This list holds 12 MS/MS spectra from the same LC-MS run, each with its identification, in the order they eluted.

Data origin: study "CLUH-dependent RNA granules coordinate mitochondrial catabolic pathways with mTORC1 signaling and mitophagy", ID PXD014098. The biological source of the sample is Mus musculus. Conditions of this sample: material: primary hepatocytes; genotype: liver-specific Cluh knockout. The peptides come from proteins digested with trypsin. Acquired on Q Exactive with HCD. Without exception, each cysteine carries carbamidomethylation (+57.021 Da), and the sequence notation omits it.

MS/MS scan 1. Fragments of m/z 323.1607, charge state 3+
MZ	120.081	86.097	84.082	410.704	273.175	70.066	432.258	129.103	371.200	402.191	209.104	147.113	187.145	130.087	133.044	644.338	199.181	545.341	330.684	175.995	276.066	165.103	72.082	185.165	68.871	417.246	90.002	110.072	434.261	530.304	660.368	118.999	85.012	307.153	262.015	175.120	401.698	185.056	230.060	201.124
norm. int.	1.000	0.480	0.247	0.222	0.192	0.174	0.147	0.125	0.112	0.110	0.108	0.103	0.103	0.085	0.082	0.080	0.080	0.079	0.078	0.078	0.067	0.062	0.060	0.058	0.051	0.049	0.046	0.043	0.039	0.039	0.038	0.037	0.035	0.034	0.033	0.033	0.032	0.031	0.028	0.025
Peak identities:
- 147.113: y1 +K
- 432.258: y3 +RE
- 545.341: y4 +I
- 273.175: y4^2+
- 660.368: y5 +D
- 410.704: y6^2+ +C
- 129.103: y1-H2O
- 130.087: y1-NH3
- 401.698: y6-H2O^2+
- 402.191: y6-NH3^2+
- 276.066: internal CD
- 84.082: imm K-NH3
- 86.097: imm L/I
- 120.081: imm F
- 133.044: imm C(cam)
Peptide matches:
1) FCDIREK (prob. 0.99)

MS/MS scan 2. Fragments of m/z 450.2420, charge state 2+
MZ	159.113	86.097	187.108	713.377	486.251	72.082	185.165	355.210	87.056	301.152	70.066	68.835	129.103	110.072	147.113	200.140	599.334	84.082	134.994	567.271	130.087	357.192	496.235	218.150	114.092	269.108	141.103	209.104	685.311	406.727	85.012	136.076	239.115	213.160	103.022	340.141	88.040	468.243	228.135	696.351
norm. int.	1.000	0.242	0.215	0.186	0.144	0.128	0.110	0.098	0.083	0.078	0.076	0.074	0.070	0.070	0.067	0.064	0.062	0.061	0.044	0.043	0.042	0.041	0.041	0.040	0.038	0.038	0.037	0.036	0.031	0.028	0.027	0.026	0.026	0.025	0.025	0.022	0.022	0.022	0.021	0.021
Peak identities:
- 147.113: y1 +K
- 218.150: y2 +A
- 355.210: y3 +H
- 486.251: y4 +M
- 599.334: y5 +I
- 713.377: y6 +N
- 357.192: y6^2+
- 406.727: y7^2+ +V
- 187.108: b2 +SV
- 301.152: b3 +N
- 129.103: y1-H2O
- 130.087: y1-NH3
- 200.140: y2-H2O
- 468.243: y4-H2O
- 696.351: y6-NH3
- 159.113: a2
- 209.104: internal HA
- 228.135: internal NI
- 269.108: internal MH
- 496.235: internal NIMH
- 72.082: imm V
- 84.082: imm K-NH3
- 86.097: imm L/I
- 87.056: imm N
- 110.072: imm H
Peptide matches:
1) SVNIMHAK (prob. 0.99)

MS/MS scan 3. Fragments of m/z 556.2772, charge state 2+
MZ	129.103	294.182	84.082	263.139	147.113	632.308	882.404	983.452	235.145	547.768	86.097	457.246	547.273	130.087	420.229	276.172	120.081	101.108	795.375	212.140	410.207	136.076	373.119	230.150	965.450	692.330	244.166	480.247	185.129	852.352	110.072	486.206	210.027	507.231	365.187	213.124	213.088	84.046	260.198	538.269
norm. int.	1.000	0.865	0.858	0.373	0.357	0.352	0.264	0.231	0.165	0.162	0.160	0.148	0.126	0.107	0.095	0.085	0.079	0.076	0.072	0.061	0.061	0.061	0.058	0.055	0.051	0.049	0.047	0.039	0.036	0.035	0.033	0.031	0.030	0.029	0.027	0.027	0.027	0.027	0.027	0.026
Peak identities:
- 147.113: y1 +K
- 260.198: y2 +I
- 420.229: y3 +C
- 632.308: y5 +PD
- 795.375: y6 +Y
- 882.404: y7 +S
- 983.452: y8 +T
- 230.150: b2 +KT
- 480.247: b4 +SY
- 692.330: b6 +PD
- 852.352: b7 +C
- 965.450: b8 +I
- 129.103: y1-H2O
- 130.087: y1-NH3
- 212.140: b2-H2O
- 213.124: b2-NH3
- 101.108: a1
- 547.273: p-H2O^2+
- 547.768: p-NH3^2+
- 373.119: internal PDC
- 486.206: internal PDCI
- 84.082: imm K-NH3
- 86.097: imm L/I
- 136.076: imm Y
Peptide matches:
1) KTSYPDCIK (prob. 0.99)

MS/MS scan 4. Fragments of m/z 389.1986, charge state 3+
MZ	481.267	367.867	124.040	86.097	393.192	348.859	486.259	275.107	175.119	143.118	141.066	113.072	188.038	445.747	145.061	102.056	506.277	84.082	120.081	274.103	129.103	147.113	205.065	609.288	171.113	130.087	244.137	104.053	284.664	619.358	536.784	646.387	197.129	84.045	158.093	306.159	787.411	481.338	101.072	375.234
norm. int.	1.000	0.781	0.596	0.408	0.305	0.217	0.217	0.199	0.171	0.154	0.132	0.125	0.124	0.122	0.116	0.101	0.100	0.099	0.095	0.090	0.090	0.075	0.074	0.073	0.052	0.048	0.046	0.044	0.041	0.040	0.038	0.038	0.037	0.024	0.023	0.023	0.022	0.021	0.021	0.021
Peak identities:
- 175.119: y1 +R
- 306.159: y2 +M
- 393.192: y3 +S
- 506.277: y4 +I
- 619.358: y5 +I
- 445.747: y7^2+ +DR
- 481.267: y8^2+ +A
- 205.065: b2 +GM[+15.9949]
- 158.093: y1-NH3
- 141.066: b2-CH4SO
- 367.867: p-CH4SO^3+
- 86.097: imm L/I
- 104.053: imm M
Peptide matches:
1) GM[+15.9949]ADRIISMR (prob. 0.99)

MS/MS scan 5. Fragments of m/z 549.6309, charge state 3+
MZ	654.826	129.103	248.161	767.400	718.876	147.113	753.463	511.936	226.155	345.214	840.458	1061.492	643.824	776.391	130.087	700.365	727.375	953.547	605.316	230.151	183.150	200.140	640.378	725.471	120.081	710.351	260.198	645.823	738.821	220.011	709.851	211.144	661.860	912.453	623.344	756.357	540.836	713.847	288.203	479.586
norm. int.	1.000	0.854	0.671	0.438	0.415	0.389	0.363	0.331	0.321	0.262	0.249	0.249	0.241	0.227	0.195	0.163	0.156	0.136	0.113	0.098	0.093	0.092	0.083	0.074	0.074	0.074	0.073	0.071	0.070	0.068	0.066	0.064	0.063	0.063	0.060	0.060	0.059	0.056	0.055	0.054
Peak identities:
- 147.113: y1 +K
- 248.161: y2 +T
- 654.826: y11^2+
- 718.876: y12^2+ +K
- 479.586: y12^3+
- 767.400: y13^2+ +P
- 511.936: y13^3+
- 211.144: b2 +IP
- 700.365: b12^2+
- 129.103: y1-H2O
- 130.087: y1-NH3
- 230.151: y2-H2O
- 645.823: y11-H2O^2+
- 183.150: a2
- 226.155: internal PK
- 120.081: imm F
Peptide matches:
1) IPKPSRDELFTDTK (prob. 0.90)

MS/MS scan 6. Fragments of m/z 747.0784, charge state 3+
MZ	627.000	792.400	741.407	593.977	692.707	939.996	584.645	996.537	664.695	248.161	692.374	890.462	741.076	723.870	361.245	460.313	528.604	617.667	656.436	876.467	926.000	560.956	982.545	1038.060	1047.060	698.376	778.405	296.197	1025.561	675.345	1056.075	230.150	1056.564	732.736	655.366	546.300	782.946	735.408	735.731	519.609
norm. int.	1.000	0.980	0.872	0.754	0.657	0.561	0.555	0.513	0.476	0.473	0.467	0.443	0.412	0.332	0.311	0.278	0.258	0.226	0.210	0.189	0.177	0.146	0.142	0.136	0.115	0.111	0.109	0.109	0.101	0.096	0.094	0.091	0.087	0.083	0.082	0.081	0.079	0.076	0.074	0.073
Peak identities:
- 248.161: y2 +TK
- 361.245: y3 +L
- 460.313: y4 +V
- 656.436: y6 +PV
- 782.946: y14^2+
- 546.300: b4
- 675.345: b5 +E
- 723.870: b12^2+
- 792.400: b13^2+ +H
- 890.462: b15^2+ +PV
- 939.996: b16^2+ +V
- 996.537: b17^2+ +L
- 1047.060: b18^2+ +T
- 230.150: y2-H2O
- 1038.060: b18-H2O^2+
- 741.076: p-H2O^3+
- 741.407: p-NH3^3+
- 296.197: internal PVV
Peptide matches:
1) RFLEEATRVSQEHPVVLTK (prob. 0.90)

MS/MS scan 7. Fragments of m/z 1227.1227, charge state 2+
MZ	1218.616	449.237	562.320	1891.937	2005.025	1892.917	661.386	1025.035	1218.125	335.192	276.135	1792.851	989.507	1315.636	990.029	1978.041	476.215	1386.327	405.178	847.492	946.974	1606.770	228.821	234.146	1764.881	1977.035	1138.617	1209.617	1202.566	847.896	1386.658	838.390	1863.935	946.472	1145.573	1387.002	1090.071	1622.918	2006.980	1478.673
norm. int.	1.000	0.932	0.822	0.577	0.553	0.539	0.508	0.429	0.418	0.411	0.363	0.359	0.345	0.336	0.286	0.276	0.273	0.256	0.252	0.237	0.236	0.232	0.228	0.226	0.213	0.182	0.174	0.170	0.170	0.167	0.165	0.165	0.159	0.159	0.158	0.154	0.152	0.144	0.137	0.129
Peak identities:
- 234.146: y2 +SK
- 335.192: y3 +T
- 449.237: y4 +N
- 562.320: y5 +I
- 661.386: y6 +V
- 847.492: y8 +SV
- 1138.617: y10 +YQ
- 1622.918: y15
- 1978.041: y18 +PEE
- 989.507: y18^2+
- 1025.035: y19^2+ +A
- 276.135: b2 +FQ
- 405.178: b3 +E
- 476.215: b4 +A
- 1202.566: b11
- 1315.636: b12 +I
- 1478.673: b13 +Y
- 1606.770: b14 +Q
- 1792.851: b16 +SV
- 1891.937: b17 +V
- 946.472: b17^2+
- 2005.025: b18 +I
- 1863.935: y17-NH3
- 838.390: b15-H2O^2+
- 1145.573: b21-NH3^2+
- 1218.125: p-H2O^2+
- 1218.616: p-NH3^2+
- 946.974: b17^2+ M+1
Peptide matches:
1) FQEAPEEGRASIYQSVVINTSK (prob. 0.99)

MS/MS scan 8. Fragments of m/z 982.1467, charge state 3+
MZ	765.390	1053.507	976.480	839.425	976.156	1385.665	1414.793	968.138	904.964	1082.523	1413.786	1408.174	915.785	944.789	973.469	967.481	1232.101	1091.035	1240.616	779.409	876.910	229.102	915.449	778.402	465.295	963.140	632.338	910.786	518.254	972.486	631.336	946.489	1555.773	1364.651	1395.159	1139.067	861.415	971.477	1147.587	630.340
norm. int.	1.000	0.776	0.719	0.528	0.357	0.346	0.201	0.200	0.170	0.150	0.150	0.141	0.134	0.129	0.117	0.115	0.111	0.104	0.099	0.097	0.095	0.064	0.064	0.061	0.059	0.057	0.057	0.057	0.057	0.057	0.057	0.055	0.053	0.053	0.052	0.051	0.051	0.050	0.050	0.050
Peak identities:
- 839.425: y7
- 904.964: y14^2+
- 1091.035: y17^2+ +GWE
- 1147.587: y18^2+ +L
- 1240.616: y20^2+ +GE
- 915.449: y22^3+ +YT
- 1053.507: b17^2+
- 1385.665: b23^2+
- 1082.523: y17-NH3^2+
- 1139.067: y18-NH3^2+
- 1232.101: y20-NH3^2+
- 976.156: p-H2O^3+
- 976.480: p-NH3^3+
- 915.785: y22^3+ M+1
Peptide matches:
1) ISYTGELGWELYHRREDSATLYER (prob. 0.90)

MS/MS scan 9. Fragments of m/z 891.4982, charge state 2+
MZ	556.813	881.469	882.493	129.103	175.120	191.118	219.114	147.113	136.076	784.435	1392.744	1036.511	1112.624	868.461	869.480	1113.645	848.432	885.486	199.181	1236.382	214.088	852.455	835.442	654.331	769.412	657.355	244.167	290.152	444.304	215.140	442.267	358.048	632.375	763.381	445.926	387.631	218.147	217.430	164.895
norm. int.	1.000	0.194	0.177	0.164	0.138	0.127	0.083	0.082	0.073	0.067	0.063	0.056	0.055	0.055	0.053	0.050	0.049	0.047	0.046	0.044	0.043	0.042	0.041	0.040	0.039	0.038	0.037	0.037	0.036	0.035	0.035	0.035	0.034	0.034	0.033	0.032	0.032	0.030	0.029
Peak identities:
- 175.120: y1 +R
- 444.304: y3 +LR
- 885.486: y7
- 1112.624: y10 +GGI
- 556.813: y10^2+
- 215.140: b2 +LT
- 442.267: b4 +NI
- 784.435: b8
- 868.461: y7-NH3
- 882.493: p-H2O^2+
Peptide matches:
1) LTNILDGGIPNTELRR (prob. 0.90)

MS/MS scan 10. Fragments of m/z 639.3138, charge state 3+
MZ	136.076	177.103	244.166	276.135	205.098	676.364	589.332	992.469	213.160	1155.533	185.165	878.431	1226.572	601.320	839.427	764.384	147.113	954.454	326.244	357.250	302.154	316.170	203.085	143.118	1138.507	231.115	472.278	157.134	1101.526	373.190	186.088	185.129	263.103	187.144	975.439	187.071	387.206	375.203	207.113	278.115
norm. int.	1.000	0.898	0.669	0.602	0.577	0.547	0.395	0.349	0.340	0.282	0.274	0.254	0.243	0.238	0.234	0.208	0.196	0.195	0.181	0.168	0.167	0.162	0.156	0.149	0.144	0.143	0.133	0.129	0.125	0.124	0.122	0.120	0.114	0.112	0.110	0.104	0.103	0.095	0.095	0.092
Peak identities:
- 147.113: y1 +K
- 244.166: y2 +P
- 357.250: y3 +L
- 472.278: y4 +D
- 601.320: y5 +E
- 764.384: y6 +Y
- 878.431: y7 +N
- 992.469: y8 +N
- 1155.533: y9 +Y
- 1226.572: y10 +A
- 205.098: b2 +GF
- 276.135: b3 +A
- 375.203: b4 +V
- 975.439: y8-NH3
- 1138.507: y9-NH3
- 177.103: a2
- 157.134: internal AL-CO
- 185.129: internal AL
- 203.085: internal MA
- 231.115: internal VM
- 278.115: internal YN
- 302.154: internal AVM
- 316.170: internal MAL
- 373.190: internal AVMA
- 387.206: internal MALA
- 136.076: imm Y
Peptide matches:
1) GFAVMALAYNNYEDLPK (prob. 0.99)
Looks chimeric with: VLILGSGGLSIGQAGEFDYSGSQAVK (4+, m/z 639.09): b2 213.160, b3 326.244, y6 589.332, y7 676.364, y8 839.427, y9 954.454, y10 1101.526

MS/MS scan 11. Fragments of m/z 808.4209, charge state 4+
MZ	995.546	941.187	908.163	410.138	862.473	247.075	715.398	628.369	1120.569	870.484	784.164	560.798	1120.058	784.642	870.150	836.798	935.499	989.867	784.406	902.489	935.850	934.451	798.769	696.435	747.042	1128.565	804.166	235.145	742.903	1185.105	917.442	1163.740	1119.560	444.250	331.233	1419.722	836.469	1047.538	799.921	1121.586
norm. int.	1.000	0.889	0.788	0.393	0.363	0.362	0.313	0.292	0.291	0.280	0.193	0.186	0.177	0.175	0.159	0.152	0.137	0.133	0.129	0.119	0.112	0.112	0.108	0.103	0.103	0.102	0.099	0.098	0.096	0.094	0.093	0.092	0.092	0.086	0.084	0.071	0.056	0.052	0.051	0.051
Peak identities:
- 331.233: y3 +ALK
- 628.369: y6 +PAE
- 715.398: y7 +S
- 862.473: y8 +F
- 798.769: y22^3+
- 836.469: y23^3+ +I
- 870.150: y24^3+ +T
- 908.163: y25^3+ +N
- 941.187: y26^3+ +V
- 995.546: y27^3+ +Y
- 247.075: b2 +DM
- 410.138: b3 +Y
- 1128.565: b20^2+
- 1185.105: b21^2+ +L
- 1119.560: b20-H2O^2+
- 1120.058: b20-NH3^2+
- 804.166: p-NH3^4+
- 836.798: y23^3+ M+1
- 870.484: y24^3+ M+1
- 1120.569: b20-NH3^2+ M+1
Peptide matches:
1) DMYVNTIGHREAERALQLGTLFSPAEALK (prob. 0.90)

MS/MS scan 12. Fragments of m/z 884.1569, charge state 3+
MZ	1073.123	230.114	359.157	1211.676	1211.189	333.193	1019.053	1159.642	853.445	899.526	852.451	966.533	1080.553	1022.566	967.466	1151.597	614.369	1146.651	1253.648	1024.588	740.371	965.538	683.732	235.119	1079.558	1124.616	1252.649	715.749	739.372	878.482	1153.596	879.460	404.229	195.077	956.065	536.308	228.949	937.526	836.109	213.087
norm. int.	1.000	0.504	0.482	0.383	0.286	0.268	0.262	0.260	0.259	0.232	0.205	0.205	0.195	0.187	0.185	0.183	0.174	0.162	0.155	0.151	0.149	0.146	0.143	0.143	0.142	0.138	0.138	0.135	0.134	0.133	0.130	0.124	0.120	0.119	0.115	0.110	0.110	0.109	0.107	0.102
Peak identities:
- 333.193: y2 +WK
- 404.229: y3 +A
- 614.369: y5 +PL
- 899.526: y16^2+
- 956.065: y17^2+ +I
- 1024.588: y18^2+ +H
- 1073.123: y19^2+ +P
- 1146.651: y20^2+ +F
- 1211.189: y21^2+ +E
- 230.114: b2 +TQ
- 359.157: b3 +E
- 937.526: b17^2+
- 1019.053: b18^2+ +Y
- 1159.642: b21^2+ +PLA
- 213.087: b2-NH3
- 878.482: p-NH3^3+
- 235.119: internal PH
Peptide matches:
1) TQEFPHILTLIGRNPVGYPLAWK (prob. 0.90)